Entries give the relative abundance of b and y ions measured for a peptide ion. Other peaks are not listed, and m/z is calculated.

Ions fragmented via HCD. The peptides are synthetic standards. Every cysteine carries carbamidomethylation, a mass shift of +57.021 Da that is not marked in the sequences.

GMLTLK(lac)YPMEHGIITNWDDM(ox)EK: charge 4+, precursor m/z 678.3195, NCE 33
147.113 42 y1
212.099 5 y3++
276.155 22 y2
423.191 39 y3
538.218 55 y4
653.245 100 y5
839.324 49 y6
953.367 21 y7
1054.415 18 y8

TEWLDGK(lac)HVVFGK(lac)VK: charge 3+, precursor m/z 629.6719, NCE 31
147.113 58 y1
231.098 100 b2
246.181 25 y2
375.231 26 y6++
417.177 14 b3
493.295 19 y8++
593.353 11 y9++
619.314 9 b10++
650.387 20 y5
679.377 56 y11++
702.309 6 b6
735.919 32 y12++
749.456 23 y6
828.959 50 y13++
848.524 18 y7
985.583 40 y8
1242.720 3 y10
1470.832 2 y12

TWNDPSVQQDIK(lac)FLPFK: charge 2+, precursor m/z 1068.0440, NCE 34
147.113 21 y1
288.134 71 b2
294.181 25 y2
391.234 100 y3
402.177 7 b3
504.318 30 y4
517.204 16 b4
651.386 14 y5
800.357 3 b7
809.946 11 y13++
851.503 19 y6
964.587 10 y7
1079.614 12 y8
1207.672 13 y9
1335.731 22 y10
1434.799 12 y11
1521.831 6 y12
1618.884 27 y13
1733.911 6 y14

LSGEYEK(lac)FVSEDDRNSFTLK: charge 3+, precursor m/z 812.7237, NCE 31
147.113 50 y1
201.123 67 b2
258.145 9 b3
260.197 31 y2
355.198 2 y6++
361.245 24 y3
433.248 10 y7++
440.208 4 b7++
490.762 11 y8++
508.313 4 y4
548.275 6 y9++
550.251 5 b5
612.796 14 y10++
656.312 54 y11++
679.293 13 b6
705.847 18 y12++
709.388 9 y6
779.381 89 y13++
865.489 9 y7
879.439 65 y14++
943.960 57 y15++
980.516 20 y8
1025.492 100 y16++
1026.478 45 b8
1090.013 22 y17++
1095.543 13 y9
1118.524 73 y18++
1162.040 43 y19++
1224.585 43 y10
1311.618 41 y11
1410.686 18 y12
1557.754 8 y13
1757.870 3 y14

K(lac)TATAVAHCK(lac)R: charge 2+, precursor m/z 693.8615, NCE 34
175.119 50 y1
302.171 100 b2
373.208 59 b3
375.235 29 y2
474.256 31 b4
545.293 32 b5

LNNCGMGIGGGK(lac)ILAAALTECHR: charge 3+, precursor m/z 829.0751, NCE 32
175.119 64 y1
228.134 100 b2
342.177 56 b3
502.208 4 b4
514.751 5 y9++
559.229 27 b5
627.835 9 y11++
690.270 4 b6
702.299 3 y5
747.291 8 b7
800.403 3 b16++
813.425 6 y15++
869.967 6 y16++
898.478 5 y17++
917.397 15 b9
963.998 7 y18++
974.418 15 b10
992.509 21 y19++
1072.524 1 y20++
1087.524 24 b21++
1156.053 8 b22++
1454.778 7 y12
1511.800 8 y13

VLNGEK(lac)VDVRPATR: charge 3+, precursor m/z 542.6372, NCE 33
175.119 19 y1
213.160 15 b2
327.203 2 b3
350.217 42 y6++
384.224 3 b4
407.730 7 y7++
444.257 7 y4
457.264 4 y8++
557.322 19 y9++
621.844 4 y10++
650.354 35 y11++
699.426 4 y6
707.376 100 y12++
763.918 16 y13++

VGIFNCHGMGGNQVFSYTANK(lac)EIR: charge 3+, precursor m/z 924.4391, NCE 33
175.119 33 y1
270.181 15 b3
288.203 12 y2
417.246 8 y3
417.250 8 b4
731.405 25 y5
802.442 38 y6
885.404 6 b8
903.489 52 y7
1066.553 45 y8
1073.466 9 b10
1153.585 76 y9
1300.653 100 y10
1399.722 9 y11

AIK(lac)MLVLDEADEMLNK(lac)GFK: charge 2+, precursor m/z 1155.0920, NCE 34
147.113 10 y1
185.128 7 b2
294.181 5 y2
351.203 19 y3
385.245 100 b3
516.285 35 b4
551.319 31 y4
629.369 23 b5
665.362 33 y5
728.438 8 b6
778.446 18 y6
909.486 9 y7
1038.529 13 y8
1153.556 15 y9
1224.593 19 y10
1353.635 15 y11
1468.662 24 y12
1581.746 24 y13
1680.815 11 y14
1793.899 4 y15
1924.939 5 y16

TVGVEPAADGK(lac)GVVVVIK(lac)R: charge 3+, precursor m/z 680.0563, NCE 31
175.119 100 y1
201.123 44 b2
258.145 66 b3
357.213 13 b4
375.235 34 y2
486.256 36 b5
488.319 34 y3
571.369 2 y9++
577.788 8 b12++
583.309 9 b6
587.388 82 y4
654.346 19 b7
686.456 76 y5
726.391 14 b15++
776.956 22 y14++
785.524 65 y6
841.478 2 y15++
941.614 41 y8
969.057 3 y18++
1154.569 7 b12
1198.752 7 y10
1253.637 1 b13
1352.706 4 b14

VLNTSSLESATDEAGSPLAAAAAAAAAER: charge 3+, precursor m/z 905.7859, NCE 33
175.119 31 y1
188.103 3 y3++
213.160 12 b2
304.162 6 y2
327.203 7 b3
375.199 11 y3
428.250 6 b4
446.236 20 y4
515.282 5 b5
517.273 29 y5
577.320 9 y13++
588.310 43 y6
602.314 4 b6
659.347 56 y7
715.398 4 b7
730.384 72 y8
801.421 74 y9
844.441 8 b8
872.458 82 y10
931.473 13 b9
943.496 65 y11
1002.510 3 b10
1056.580 14 y12
1103.558 4 b11
1144.554 5 y25++
1153.632 100 y13
1218.585 5 b12
1240.664 7 y14
1297.686 19 y15
1347.627 5 b13
1368.723 6 y16
1418.665 5 b14
1562.718 5 b16

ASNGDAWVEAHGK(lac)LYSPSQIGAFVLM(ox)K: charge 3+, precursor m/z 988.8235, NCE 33
147.113 36 y1
159.076 15 b2
273.119 7 b3
294.148 37 y2
330.141 6 b4
407.232 55 y3
445.168 22 b5
506.301 27 y4
516.205 10 b6
603.831 15 y11++
647.347 7 y12++
653.369 31 y5
724.406 11 y6
781.428 100 y7
801.353 9 b8
894.512 44 y8
1022.570 12 y9
1109.602 23 y10
1132.093 8 y20++
1138.491 16 b11
1156.551 8 b22++
1195.513 9 b12
1206.655 82 y11
1225.133 13 y21++
1260.651 10 y22++
1293.687 42 y12
1346.676 8 y24++
1395.629 18 b13
1403.697 7 y25++
1456.750 29 y13
1508.713 16 b14
1671.776 19 b15